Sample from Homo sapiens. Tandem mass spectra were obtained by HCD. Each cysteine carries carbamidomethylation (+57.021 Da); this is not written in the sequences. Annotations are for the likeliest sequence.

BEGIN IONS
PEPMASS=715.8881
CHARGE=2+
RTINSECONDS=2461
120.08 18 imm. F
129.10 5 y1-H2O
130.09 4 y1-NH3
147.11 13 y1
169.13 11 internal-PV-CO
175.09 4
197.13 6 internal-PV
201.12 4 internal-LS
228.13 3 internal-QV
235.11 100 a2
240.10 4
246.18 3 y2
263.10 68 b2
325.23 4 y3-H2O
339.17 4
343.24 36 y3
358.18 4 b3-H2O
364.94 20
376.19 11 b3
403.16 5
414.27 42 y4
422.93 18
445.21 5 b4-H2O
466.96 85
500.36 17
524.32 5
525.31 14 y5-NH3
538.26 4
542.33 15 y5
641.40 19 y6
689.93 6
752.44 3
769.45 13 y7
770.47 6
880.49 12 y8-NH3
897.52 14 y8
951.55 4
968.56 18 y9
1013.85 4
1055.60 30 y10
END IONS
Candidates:
  DFLSAQQVQAPVK - confident, 99%
Modifications: none
Formula: C64H103N17O20
Theoretical neutral mass: 1429.7565 Da
Matched intensity: 72%
Bond coverage: 11 of 12
Protein match: Protein-arginine deiminase type-4 (PADI4, Q9UM07)
Position in protein: 449-461
Residues the ladder does not order: D1-F2